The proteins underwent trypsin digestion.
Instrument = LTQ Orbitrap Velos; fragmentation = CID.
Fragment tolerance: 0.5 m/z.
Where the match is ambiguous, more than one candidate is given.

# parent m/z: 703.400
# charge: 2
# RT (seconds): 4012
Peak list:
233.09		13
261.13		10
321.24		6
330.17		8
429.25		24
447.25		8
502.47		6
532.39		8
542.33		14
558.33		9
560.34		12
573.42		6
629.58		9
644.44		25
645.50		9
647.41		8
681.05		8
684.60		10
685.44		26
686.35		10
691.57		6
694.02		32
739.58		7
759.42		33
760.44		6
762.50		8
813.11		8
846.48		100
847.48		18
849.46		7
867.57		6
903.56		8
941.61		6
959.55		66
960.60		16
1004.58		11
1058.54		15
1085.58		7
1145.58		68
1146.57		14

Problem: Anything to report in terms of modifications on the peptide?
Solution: Modifications to report: none.

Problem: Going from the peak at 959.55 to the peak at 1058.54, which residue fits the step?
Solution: Difference 98.99, in line with valine (V) (residue mass 99.07).

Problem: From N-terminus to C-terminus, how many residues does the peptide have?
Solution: The peptide has 13 residues.

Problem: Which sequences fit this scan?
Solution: FISVLSDPILSSK
Assignment confidence: 0.99

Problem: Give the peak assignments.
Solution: {"y3": 321.24, "y6": 644.44, "y7": 759.42, "y8": 846.48, "y9": 959.55, "y10": 1058.54, "y11": 1145.58, "y11++": 573.42, "b2": 261.13, "b4": 447.25, "b5": 560.34, "b6": 647.41, "b7": 762.50, "b10": 1085.58, "y9-H2O": 941.61, "b3-H2O": 330.17, "b4-H2O": 429.25, "b5-H2O": 542.33, "a2": 233.09, "a5": 532.39, "prec-H2O++": 694.02, "y6 13C": 645.50, "y7 13C": 760.44, "y8 13C": 847.48, "y9 13C": 960.60, "y11 13C": 1146.57}

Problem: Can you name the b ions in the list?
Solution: b2, b4, b5, b6, b7 and b10.

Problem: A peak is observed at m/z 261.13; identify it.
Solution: m/z 261.13 is b2: the first 2 residues (FI), charge 1+.

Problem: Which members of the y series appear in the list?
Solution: y3, y6, y7, y8, y9, y10 and y11.